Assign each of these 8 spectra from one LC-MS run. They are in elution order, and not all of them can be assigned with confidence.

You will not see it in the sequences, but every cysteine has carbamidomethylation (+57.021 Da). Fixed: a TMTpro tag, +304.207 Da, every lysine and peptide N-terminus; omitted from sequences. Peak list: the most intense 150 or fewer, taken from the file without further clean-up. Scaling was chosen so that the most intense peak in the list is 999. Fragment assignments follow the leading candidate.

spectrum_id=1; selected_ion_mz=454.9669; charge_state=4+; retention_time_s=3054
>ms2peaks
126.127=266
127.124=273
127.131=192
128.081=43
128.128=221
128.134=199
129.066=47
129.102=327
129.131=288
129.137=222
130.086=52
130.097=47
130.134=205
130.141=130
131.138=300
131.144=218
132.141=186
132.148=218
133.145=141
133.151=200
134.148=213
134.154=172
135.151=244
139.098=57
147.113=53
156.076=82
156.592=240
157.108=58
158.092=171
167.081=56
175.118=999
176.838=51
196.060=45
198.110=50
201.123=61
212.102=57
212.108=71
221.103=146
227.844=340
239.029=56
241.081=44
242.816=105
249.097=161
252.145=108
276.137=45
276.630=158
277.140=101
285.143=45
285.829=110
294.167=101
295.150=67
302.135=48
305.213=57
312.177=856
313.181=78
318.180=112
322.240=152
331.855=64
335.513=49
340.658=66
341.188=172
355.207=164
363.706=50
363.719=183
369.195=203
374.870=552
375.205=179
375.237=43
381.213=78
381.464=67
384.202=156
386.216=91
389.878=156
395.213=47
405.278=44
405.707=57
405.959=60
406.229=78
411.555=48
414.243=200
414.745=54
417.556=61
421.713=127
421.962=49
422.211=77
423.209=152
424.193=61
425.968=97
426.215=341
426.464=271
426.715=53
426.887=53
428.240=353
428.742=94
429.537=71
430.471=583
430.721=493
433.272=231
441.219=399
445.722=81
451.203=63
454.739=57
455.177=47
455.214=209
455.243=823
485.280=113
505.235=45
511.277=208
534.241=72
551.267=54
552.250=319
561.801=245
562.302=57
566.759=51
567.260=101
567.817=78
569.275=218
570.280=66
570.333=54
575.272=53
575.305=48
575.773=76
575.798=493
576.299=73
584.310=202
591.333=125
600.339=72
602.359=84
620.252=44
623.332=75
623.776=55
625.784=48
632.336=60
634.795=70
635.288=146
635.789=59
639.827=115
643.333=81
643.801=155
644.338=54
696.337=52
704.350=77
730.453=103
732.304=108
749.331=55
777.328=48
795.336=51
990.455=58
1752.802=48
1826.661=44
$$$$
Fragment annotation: 126.127 reporter ion, 127.124 reporter ion, 127.131 reporter ion, 128.128 reporter ion, 128.134 reporter ion, 129.131 reporter ion, 129.137 reporter ion, 130.134 reporter ion, 130.141 reporter ion, 131.138 reporter ion, 131.144 reporter ion, 132.141 reporter ion, 132.148 reporter ion, 133.145 reporter ion, 133.151 reporter ion, 134.148 reporter ion, 134.154 reporter ion, 135.151 reporter ion, 156.592 y2++, 157.108 y1-H2O, 158.092 y1-NH3, 175.118 y1, 212.108 y3-H2O++, 242.816 b3+++, 276.137 y4-H2O++, 276.630 y4-NH3++, 285.143 y4++, 285.829 b4+++, 294.167 y2-H2O, 295.150 y2-NH3, 305.213 tag ion, 312.177 y2, 313.181 y2 isotope, 318.180 b5+++, 340.658 y5-H2O++, 355.207 b3-NH3++, 363.719 b3++, 405.278 a1, 423.209 y3-H2O, 424.193 y3-NH3, 428.240 b4++, 428.742 b4++ isotope, 430.471 prec-H3PO4++++, 430.721 prec-H3PO4++++ isotope, 433.272 b1, 441.219 y3, 511.277 b6-H3PO4++, 551.267 y4-H2O, 552.250 y4-NH3, 569.275 y4, 570.280 y4 isotope, 570.333 b2, 575.272 y9-H3PO4++, 575.798 b7-H3PO4++, 576.299 b7-H3PO4++ isotope, 639.827 b8-H3PO4++, 643.801 y10-H3PO4++, 704.350 b9-H3PO4++
Potential peptides:
1) QHREPS[Phospho]EQEHR: firm, 99%
PTMs: phosphorylation on S6
Formula: C65[13C]7H115N24[15N]2O27P
Calculated monoisotopic mass: 1815.8338 Da
Precursor error: +2.6 ppm
Species: Homo sapiens

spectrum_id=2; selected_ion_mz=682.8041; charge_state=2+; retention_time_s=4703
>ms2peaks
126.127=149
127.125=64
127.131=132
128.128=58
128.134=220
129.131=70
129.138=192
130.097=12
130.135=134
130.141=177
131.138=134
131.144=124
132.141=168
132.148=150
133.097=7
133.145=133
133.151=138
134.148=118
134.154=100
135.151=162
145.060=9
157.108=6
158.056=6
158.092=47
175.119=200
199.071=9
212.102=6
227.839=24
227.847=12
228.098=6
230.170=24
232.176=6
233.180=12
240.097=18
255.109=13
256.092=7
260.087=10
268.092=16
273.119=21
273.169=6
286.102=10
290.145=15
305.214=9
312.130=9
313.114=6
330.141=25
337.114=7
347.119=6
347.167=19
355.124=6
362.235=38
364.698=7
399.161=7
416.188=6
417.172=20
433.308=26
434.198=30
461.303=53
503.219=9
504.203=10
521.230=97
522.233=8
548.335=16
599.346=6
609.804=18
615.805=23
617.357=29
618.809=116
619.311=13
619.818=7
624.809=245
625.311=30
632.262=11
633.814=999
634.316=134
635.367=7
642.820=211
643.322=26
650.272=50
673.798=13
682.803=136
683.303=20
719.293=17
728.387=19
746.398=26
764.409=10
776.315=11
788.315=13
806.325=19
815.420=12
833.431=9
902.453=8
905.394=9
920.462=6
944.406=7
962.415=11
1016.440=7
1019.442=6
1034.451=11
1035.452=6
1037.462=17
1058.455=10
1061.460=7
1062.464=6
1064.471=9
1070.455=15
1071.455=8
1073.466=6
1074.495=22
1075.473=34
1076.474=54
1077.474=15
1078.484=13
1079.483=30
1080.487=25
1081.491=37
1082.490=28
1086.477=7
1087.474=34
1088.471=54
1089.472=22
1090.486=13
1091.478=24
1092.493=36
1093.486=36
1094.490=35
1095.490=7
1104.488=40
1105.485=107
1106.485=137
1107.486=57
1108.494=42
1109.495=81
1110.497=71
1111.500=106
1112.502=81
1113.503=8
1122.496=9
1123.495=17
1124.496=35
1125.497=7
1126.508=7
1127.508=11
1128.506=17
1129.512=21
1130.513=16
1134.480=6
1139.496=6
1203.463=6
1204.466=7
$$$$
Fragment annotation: 126.127 reporter ion, 127.125 reporter ion, 127.131 reporter ion, 128.128 reporter ion, 128.134 reporter ion, 129.131 reporter ion, 129.138 reporter ion, 130.135 reporter ion, 130.141 reporter ion, 131.138 reporter ion, 131.144 reporter ion, 132.141 reporter ion, 132.148 reporter ion, 133.145 reporter ion, 133.151 reporter ion, 134.148 reporter ion, 134.154 reporter ion, 135.151 reporter ion, 145.060 SG internal, 157.108 y1-H2O, 158.092 y1-NH3, 175.119 y1, 260.087 SGD internal, 273.119 y2-NH3, 290.145 y2, 305.214 tag ion, 330.141 y3-NH3, 347.119 SSGD internal, 347.167 y3, 362.235 b1, 416.188 y4-H2O, 417.172 y4-NH3, 433.308 a2, 434.198 y4, 461.303 b2, 503.219 y5-H2O, 504.203 y5-NH3, 521.230 y5, 522.233 y5 isotope, 548.335 b3, 617.357 b4-H3PO4, 632.262 y6-H2O, 633.814 prec-H3PO4++, 634.316 prec-H3PO4++ isotope, 650.272 y6, 673.798 prec-H2O++, 682.803 prec++, 683.303 prec++ isotope, 719.293 y7-H3PO4, 746.398 b5-H3PO4, 806.325 y8-H3PO4, 833.431 b6-H3PO4, 905.394 y9-H3PO4, 920.462 b7-H3PO4
Potential peptides:
1) GVSS[Phospho]ESSGDR: firm, 98%
PTMs: phosphorylation on S4
Formula: C44[13C]7H87N14[15N]2O25P
Calculated monoisotopic mass: 1363.5941 Da
Precursor error: -0.4 ppm
Species: Homo sapiens

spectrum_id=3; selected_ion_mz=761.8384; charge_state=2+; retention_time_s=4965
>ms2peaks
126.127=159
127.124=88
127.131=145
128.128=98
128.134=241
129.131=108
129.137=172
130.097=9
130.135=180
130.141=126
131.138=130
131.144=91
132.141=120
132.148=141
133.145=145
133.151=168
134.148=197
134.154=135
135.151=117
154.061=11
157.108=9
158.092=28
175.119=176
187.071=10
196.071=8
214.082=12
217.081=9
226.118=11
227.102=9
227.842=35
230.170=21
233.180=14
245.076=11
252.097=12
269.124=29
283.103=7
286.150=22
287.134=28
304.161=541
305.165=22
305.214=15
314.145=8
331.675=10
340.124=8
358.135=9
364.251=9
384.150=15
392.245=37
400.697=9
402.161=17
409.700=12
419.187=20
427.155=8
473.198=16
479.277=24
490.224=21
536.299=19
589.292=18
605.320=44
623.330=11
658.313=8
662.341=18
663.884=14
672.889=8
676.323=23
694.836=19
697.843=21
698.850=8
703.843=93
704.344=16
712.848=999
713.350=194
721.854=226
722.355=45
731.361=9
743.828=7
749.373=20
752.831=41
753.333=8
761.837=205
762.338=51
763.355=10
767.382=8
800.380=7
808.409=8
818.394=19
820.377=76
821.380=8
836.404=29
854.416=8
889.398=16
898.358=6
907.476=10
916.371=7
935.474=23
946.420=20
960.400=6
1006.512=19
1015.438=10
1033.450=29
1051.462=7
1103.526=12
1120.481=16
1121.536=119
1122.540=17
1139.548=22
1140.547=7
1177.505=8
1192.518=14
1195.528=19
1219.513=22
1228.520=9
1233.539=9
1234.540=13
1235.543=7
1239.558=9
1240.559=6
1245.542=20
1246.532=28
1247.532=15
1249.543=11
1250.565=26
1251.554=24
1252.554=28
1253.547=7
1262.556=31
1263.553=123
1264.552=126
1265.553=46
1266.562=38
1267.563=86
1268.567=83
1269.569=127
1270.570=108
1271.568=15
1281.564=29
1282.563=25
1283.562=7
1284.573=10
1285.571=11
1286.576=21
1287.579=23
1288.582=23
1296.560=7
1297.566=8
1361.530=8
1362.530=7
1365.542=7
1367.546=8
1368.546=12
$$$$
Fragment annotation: 126.127 reporter ion, 127.124 reporter ion, 127.131 reporter ion, 128.128 reporter ion, 128.134 reporter ion, 129.131 reporter ion, 129.137 reporter ion, 130.135 reporter ion, 130.141 reporter ion, 131.138 reporter ion, 131.144 reporter ion, 132.141 reporter ion, 132.148 reporter ion, 133.145 reporter ion, 133.151 reporter ion, 134.148 reporter ion, 134.154 reporter ion, 135.151 reporter ion, 157.108 y1-H2O, 158.092 y1-NH3, 175.119 y1, 187.071 AD internal, 217.081 DE-CO internal, 245.076 DE internal, 286.150 y2-H2O, 287.134 y2-NH3, 304.161 y2, 305.165 y2 isotope, 305.214 tag ion, 364.251 a1, 392.245 b1, 402.161 y3-NH3, 419.187 y3, 473.198 y4-NH3, 479.277 b2, 490.224 y4, 536.299 b3, 589.292 y5, 605.320 b4-H3PO4, 658.313 y6-H2O, 662.341 b5-H3PO4, 676.323 y6, 712.848 prec-H3PO4++, 713.350 prec-H3PO4++ isotope, 749.373 b6-H3PO4, 752.831 prec-H2O++, 753.333 prec-H2O++ isotope, 761.837 prec++, 762.338 prec++ isotope, 820.377 y8, 821.380 y8 isotope, 836.404 b7-H3PO4, 889.398 y9-H3PO4, 916.371 b7-H2O, 935.474 b8-H3PO4, 946.420 y10-H3PO4, 1006.512 b9-H3PO4, 1015.438 b8-H2O, 1033.450 b8, 1121.536 b10-H3PO4, 1122.540 b10-H3PO4 isotope, 1219.513 b10
Potential peptides:
1) SSGS[Phospho]GSSVADER: good, 90%
2) SSGSGS[Phospho]SVADER: speculative, 10%
These differ only in where the modification sits.
PTMs: phosphorylation on S4
Formula: C50[13C]7H97N16[15N]2O28P
Calculated monoisotopic mass: 1521.6633 Da
Precursor error: -0.7 ppm
Species: Homo sapiens

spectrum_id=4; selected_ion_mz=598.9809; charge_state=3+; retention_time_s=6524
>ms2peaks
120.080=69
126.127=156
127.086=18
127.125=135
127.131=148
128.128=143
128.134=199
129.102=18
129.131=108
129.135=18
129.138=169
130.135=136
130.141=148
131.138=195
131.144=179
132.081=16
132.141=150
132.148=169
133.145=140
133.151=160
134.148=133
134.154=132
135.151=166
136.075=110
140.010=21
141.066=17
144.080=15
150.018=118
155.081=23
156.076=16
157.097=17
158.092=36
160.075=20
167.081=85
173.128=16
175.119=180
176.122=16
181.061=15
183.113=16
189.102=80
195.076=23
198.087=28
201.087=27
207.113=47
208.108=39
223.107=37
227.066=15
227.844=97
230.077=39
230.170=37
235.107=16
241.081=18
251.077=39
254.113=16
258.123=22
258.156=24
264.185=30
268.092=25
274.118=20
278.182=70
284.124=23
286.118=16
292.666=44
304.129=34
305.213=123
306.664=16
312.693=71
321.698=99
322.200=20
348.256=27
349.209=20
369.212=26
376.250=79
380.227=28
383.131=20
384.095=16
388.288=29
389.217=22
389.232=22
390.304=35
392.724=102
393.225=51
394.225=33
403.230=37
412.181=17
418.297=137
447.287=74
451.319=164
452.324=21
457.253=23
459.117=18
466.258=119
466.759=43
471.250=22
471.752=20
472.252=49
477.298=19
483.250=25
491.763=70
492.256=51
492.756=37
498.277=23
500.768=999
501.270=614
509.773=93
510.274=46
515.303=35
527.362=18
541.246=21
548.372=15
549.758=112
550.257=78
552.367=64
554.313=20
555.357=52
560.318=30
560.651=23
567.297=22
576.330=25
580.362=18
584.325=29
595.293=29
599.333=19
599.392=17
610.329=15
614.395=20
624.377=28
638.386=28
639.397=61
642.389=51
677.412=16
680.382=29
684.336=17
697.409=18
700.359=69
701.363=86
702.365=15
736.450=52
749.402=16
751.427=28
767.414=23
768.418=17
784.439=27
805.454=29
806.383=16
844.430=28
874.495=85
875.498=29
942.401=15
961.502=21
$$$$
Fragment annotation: 126.127 reporter ion, 127.125 reporter ion, 127.131 reporter ion, 128.128 reporter ion, 128.134 reporter ion, 129.131 reporter ion, 129.135 reporter ion, 129.138 reporter ion, 130.135 reporter ion, 130.141 reporter ion, 131.138 reporter ion, 131.144 reporter ion, 132.141 reporter ion, 132.148 reporter ion, 133.145 reporter ion, 133.151 reporter ion, 134.148 reporter ion, 134.154 reporter ion, 135.151 reporter ion, 136.075 imm Y, 278.182 b2++, 305.213 tag ion, 312.693 b3-H2O++, 321.698 b3++, 322.200 b3++ isotope, 390.304 a1, 403.230 b4++, 418.297 b1, 451.319 y1, 452.324 y1 isotope, 527.362 a2, 552.367 y2, 555.357 b2, 614.395 a3, 624.377 b3-H2O, 639.397 y3, 642.389 b3, 736.450 y4, 805.454 b4, 961.502 b6-H3PO4
Potential peptides:
1) LHSYSS[Phospho]PSTK: fair, 65%
2) LHSYS[Phospho]SPSTK: speculative, 35%
These differ only in where the modification sits.
Species: Homo sapiens

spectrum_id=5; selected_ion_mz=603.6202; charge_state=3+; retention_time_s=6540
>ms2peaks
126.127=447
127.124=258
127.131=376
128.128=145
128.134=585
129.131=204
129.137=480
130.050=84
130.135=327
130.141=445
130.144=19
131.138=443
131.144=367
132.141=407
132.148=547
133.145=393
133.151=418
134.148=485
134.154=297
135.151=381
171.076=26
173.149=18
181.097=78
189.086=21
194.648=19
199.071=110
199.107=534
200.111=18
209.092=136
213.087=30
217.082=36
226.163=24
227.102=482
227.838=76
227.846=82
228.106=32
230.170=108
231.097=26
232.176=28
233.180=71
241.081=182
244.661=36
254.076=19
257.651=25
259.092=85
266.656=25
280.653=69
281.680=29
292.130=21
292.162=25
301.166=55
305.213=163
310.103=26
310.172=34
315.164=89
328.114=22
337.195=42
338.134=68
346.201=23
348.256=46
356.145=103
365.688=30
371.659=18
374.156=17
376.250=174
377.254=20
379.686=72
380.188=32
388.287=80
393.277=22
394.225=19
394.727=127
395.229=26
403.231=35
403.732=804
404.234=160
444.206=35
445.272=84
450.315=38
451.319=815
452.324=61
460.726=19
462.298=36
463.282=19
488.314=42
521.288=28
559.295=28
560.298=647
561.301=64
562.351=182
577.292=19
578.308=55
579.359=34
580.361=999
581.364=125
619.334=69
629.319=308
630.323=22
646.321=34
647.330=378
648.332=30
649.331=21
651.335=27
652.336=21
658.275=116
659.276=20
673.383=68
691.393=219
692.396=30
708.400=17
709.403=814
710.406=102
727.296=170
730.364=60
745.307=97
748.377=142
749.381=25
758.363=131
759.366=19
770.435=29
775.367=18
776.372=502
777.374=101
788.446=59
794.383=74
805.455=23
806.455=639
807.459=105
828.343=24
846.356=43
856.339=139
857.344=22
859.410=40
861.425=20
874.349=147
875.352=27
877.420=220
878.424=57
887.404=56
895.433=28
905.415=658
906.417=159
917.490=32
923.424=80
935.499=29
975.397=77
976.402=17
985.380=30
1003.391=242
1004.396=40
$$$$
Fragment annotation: 126.127 reporter ion, 127.124 reporter ion, 127.131 reporter ion, 128.128 reporter ion, 128.134 reporter ion, 129.131 reporter ion, 129.137 reporter ion, 130.135 reporter ion, 130.141 reporter ion, 130.144 reporter ion, 131.138 reporter ion, 131.144 reporter ion, 132.141 reporter ion, 132.148 reporter ion, 133.145 reporter ion, 133.151 reporter ion, 134.148 reporter ion, 134.154 reporter ion, 135.151 reporter ion, 189.086 SE-CO internal, 199.071 SE-H2O internal, 199.107 EP-CO internal, 200.111 EP-CO internal isotope, 209.092 EP-H2O internal, 217.082 SE internal, 226.163 y1++, 227.102 EP internal, 228.106 EP internal isotope, 231.097 EE-CO internal, 241.081 EE-H2O internal, 259.092 EE internal, 281.680 y2-H2O++, 305.213 tag ion, 338.134 EEP-H2O internal, 346.201 y3-H2O++, 348.256 a1, 356.145 EEP internal, 376.250 b1, 377.254 b1 isotope, 394.727 y4-H2O++, 395.229 y4-H2O++ isotope, 403.732 y4++, 404.234 y4++ isotope, 445.272 b2-H3PO4, 451.319 y1, 452.324 y1 isotope, 560.298 b3-H3PO4, 561.301 b3-H3PO4 isotope, 562.351 y2-H2O, 580.361 y2, 581.364 y2 isotope, 647.330 b4-H3PO4, 648.332 b4-H3PO4 isotope, 649.331 b4-H3PO4 2nd isotope, 658.275 b3, 659.276 b3 isotope, 691.393 y3-H2O, 692.396 y3-H2O isotope, 709.403 y3, 710.406 y3 isotope, 727.296 b4-H2O, 745.307 b4, 776.372 b5-H3PO4, 777.374 b5-H3PO4 isotope, 788.446 y4-H2O, 806.455 y4, 807.459 y4 isotope, 846.356 a5, 856.339 b5-H2O, 857.344 b5-H2O isotope, 874.349 b5, 875.352 b5 isotope, 905.415 b6-H3PO4, 906.417 b6-H3PO4 isotope, 917.490 y5-H2O, 935.499 y5, 975.397 a6, 976.402 a6 isotope, 985.380 b6-H2O, 1003.391 b6, 1004.396 b6 isotope
Potential peptides:
1) AS[Phospho]DSEEPEEK: firm, 98%
PTMs: phosphorylation on S2
Formula: C60[13C]14H120N13[15N]4O32P
Calculated monoisotopic mass: 1807.8374 Da
Precursor error: +0.8 ppm
Species: Homo sapiens

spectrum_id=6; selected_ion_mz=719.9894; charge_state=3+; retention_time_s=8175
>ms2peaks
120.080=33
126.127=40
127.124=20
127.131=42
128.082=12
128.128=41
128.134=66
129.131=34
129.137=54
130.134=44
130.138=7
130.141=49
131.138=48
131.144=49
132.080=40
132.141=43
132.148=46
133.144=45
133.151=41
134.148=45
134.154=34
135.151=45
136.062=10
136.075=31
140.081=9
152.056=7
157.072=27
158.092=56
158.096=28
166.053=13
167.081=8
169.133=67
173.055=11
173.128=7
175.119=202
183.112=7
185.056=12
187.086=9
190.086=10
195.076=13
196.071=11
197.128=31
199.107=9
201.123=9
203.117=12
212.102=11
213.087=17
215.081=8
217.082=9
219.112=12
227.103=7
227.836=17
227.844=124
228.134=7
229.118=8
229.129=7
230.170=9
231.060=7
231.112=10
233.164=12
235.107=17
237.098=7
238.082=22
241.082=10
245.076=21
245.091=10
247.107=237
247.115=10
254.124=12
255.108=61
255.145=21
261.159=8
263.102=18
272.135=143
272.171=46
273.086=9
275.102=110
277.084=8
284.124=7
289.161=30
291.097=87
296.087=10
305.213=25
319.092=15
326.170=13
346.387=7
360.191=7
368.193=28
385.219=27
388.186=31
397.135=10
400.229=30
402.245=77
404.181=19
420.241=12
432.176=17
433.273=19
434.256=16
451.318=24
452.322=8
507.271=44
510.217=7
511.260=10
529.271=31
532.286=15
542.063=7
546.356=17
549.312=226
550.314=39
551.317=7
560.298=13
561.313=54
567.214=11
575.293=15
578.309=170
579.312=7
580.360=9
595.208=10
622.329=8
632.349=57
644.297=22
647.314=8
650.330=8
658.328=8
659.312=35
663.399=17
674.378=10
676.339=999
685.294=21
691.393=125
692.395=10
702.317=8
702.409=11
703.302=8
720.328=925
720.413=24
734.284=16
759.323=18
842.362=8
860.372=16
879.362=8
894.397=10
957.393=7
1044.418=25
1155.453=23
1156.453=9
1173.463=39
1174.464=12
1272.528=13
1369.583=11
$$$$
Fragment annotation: 126.127 reporter ion, 127.124 reporter ion, 127.131 reporter ion, 128.128 reporter ion, 128.134 reporter ion, 129.131 reporter ion, 129.137 reporter ion, 130.134 reporter ion, 130.138 reporter ion, 130.141 reporter ion, 131.138 reporter ion, 131.144 reporter ion, 132.141 reporter ion, 132.148 reporter ion, 133.144 reporter ion, 133.151 reporter ion, 134.148 reporter ion, 134.154 reporter ion, 135.151 reporter ion, 158.092 y1-NH3, 175.119 y1, 255.145 y2-NH3, 272.171 y2, 305.213 tag ion, 326.170 PVE internal, 400.229 y4, 420.241 b1, 507.271 b2, 511.260 y5-H2O, 529.271 y5, 560.298 b3-H2O, 578.309 b3, 579.312 b3 isotope, 644.297 y6, 663.399 a4, 685.294 y13-H3PO4++, 691.393 b4, 692.395 b4 isotope, 734.284 y13++, 759.323 y7, 842.362 y8-H2O, 860.372 y8, 957.393 y9-H2O, 1044.418 y10-H3PO4, 1173.463 y11-H3PO4, 1174.464 y11-H3PO4 isotope, 1272.528 y12-H3PO4, 1369.583 y13-H3PO4
Potential peptides:
1) DSAIPVES[Phospho]DTDDEGAPR: good, 95%
PTMs: phosphorylation on S8
Formula: C79[13C]7H138N21[15N]2O39P
Calculated monoisotopic mass: 2156.9435 Da
Precursor error: +1.3 ppm
Species: Homo sapiens

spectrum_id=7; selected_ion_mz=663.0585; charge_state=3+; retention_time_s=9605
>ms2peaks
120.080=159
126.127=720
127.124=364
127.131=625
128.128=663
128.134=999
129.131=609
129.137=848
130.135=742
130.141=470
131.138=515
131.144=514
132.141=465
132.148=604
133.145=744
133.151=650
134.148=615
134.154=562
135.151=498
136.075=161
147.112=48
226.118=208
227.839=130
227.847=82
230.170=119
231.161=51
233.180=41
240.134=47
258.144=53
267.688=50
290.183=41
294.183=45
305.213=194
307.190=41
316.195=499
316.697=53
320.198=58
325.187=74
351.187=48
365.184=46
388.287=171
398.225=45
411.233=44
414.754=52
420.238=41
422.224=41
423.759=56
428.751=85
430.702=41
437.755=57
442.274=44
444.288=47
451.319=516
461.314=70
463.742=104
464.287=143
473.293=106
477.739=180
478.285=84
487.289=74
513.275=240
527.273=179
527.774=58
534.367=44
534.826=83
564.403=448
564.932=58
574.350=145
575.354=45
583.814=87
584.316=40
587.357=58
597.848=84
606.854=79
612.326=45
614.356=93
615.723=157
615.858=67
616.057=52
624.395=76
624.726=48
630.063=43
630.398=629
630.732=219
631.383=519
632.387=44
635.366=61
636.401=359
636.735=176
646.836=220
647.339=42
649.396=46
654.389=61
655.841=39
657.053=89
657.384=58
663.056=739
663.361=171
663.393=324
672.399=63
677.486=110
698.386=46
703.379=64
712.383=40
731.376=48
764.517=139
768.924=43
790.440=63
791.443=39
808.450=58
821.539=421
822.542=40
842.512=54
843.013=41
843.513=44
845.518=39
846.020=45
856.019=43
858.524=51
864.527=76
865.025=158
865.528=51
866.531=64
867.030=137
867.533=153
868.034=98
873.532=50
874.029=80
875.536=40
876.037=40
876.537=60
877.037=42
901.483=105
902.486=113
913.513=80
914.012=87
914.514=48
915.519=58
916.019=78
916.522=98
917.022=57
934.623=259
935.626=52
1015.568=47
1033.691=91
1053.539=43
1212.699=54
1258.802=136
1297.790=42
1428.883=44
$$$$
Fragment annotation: 126.127 reporter ion, 127.124 reporter ion, 127.131 reporter ion, 128.128 reporter ion, 128.134 reporter ion, 129.131 reporter ion, 129.137 reporter ion, 130.135 reporter ion, 130.141 reporter ion, 131.138 reporter ion, 131.144 reporter ion, 132.141 reporter ion, 132.148 reporter ion, 133.145 reporter ion, 133.151 reporter ion, 134.148 reporter ion, 134.154 reporter ion, 135.151 reporter ion, 226.118 PQ internal, 231.161 b1++, 240.134 LGS-H2O internal, 258.144 LGS internal, 305.213 tag ion, 316.195 b3-H3PO4++, 316.697 b3-H3PO4++ isotope, 325.187 PQV internal, 365.184 b3++, 428.751 b5-H3PO4++, 451.319 y1, 461.314 b1, 477.739 b5++, 478.285 b6-H3PO4++, 527.273 b6++, 527.774 b6++ isotope, 534.367 a2, 534.826 b7-H3PO4++, 564.403 y2, 583.814 b7++, 584.316 b7++ isotope, 606.854 b9-H3PO4++, 612.326 b8++, 630.398 prec-H3PO4+++, 630.732 prec-H3PO4+++ isotope, 631.383 b3-H3PO4, 632.387 b3-H3PO4 isotope, 646.836 b9-H2O++, 647.339 b9-H2O++ isotope, 655.841 b9++, 657.053 prec-H2O+++, 657.384 prec-H2O+++ isotope, 663.056 prec+++, 663.393 prec+++ isotope, 677.486 y3, 703.379 b10-H2O++, 712.383 b10++, 764.517 y4, 768.924 b11++, 821.539 y5, 822.542 y5 isotope, 934.623 y6, 935.626 y6 isotope, 1033.691 y7, 1053.539 b6, 1212.699 b9-H3PO4, 1258.802 y9, 1428.883 y11-H3PO4
Potential peptides:
1) RTS[Phospho]PQVLGSILK: good, 95%
PTMs: phosphorylation on S3
Formula: C73[13C]14H154N19[15N]4O26P
Calculated monoisotopic mass: 1986.1524 Da
Precursor error: +0.6 ppm
Species: Homo sapiens

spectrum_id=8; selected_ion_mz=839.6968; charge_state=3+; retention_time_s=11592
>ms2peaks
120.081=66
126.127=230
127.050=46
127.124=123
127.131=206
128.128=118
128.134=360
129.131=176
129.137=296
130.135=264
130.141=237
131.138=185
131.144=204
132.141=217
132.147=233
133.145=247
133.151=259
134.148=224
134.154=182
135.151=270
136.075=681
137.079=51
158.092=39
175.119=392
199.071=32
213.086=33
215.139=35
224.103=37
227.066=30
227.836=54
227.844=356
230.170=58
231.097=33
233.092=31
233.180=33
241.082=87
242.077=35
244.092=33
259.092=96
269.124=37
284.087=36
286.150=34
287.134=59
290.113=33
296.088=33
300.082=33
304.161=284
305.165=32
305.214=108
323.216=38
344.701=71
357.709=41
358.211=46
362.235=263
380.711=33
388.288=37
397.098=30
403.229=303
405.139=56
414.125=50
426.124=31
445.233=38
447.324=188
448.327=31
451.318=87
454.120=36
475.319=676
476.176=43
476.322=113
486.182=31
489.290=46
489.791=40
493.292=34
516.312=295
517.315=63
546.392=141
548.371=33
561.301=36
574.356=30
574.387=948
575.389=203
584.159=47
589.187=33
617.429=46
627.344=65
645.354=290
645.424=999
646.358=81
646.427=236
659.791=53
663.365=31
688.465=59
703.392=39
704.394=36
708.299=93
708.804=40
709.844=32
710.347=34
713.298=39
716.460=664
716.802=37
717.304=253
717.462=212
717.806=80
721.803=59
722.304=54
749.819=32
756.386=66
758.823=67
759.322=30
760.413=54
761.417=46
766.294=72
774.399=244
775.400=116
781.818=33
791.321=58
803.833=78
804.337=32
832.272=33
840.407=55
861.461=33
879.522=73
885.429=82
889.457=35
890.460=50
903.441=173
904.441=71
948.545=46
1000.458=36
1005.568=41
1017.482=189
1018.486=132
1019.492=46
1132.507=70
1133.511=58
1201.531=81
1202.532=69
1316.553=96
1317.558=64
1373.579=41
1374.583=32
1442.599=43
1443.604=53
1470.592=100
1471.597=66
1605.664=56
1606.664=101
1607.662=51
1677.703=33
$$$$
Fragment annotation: 126.127 reporter ion, 127.124 reporter ion, 127.131 reporter ion, 128.128 reporter ion, 128.134 reporter ion, 129.131 reporter ion, 129.137 reporter ion, 130.135 reporter ion, 130.141 reporter ion, 131.138 reporter ion, 131.144 reporter ion, 132.141 reporter ion, 132.147 reporter ion, 133.145 reporter ion, 133.151 reporter ion, 134.148 reporter ion, 134.154 reporter ion, 135.151 reporter ion, 136.075 imm Y, 137.079 imm Y isotope, 158.092 y1-NH3, 175.119 y1, 231.097 EE-CO internal, 241.082 EE-H2O internal, 244.092 NE internal, 259.092 EE internal, 286.150 y2-H2O, 287.134 y2-NH3, 304.161 y2, 305.165 y2 isotope, 305.214 tag ion, 362.235 b1, 403.229 y3, 447.324 a2, 448.327 a2 isotope, 475.319 b2, 476.322 b2 isotope, 516.312 y4, 517.315 y4 isotope, 546.392 a3, 574.387 b3, 575.389 b3 isotope, 617.429 a4, 627.344 y5-H2O, 645.354 y5, 645.424 b4, 646.358 y5 isotope, 646.427 b4 isotope, 688.465 a5, 716.460 b5, 717.462 b5 isotope, 756.386 y6-H2O, 774.399 y6, 775.400 y6 isotope, 879.522 b6, 885.429 y7-H2O, 903.441 y7, 904.441 y7 isotope, 948.545 b7-H3PO4, 1000.458 y8-NH3, 1005.568 b8-H3PO4, 1017.482 y8, 1018.486 y8 isotope, 1019.492 y8 2nd isotope, 1132.507 y9, 1133.511 y9 isotope, 1201.531 y10-H3PO4, 1202.532 y10-H3PO4 isotope, 1316.553 y11-H3PO4, 1317.558 y11-H3PO4 isotope, 1373.579 y12-H3PO4, 1374.583 y12-H3PO4 isotope
Potential peptides:
1) GLVAAYS[Phospho]GDS[Phospho]DNEEELVER: firm, 99%
PTMs: phosphorylation on S7 and phosphorylation on S10
Formula: C93[13C]7H160N24[15N]2O45P2
Calculated monoisotopic mass: 2516.0682 Da
Precursor error: +0.2 ppm
Species: Homo sapiens

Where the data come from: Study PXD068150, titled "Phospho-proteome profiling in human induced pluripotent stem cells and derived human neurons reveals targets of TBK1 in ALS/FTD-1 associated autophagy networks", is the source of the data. The analysed material came from Homo sapiens. The study identifies TBK1 phosphorylation targets linked to ALS/FTD by comparing isogenic induced pluripotent stem cell lines with different TBK1 genotypes, both as proliferating stem cells and as induced excitatory neurons. Samples were multiplexed with TMTpro 18-plex labels and analysed by phosphoproteomics normalised to protein abundance. The sample: method: TMTpro 18-plex, Orbitrap HCD MS2. Peptides were produced with trypsin as the protease. Fragmentation was done with HCD.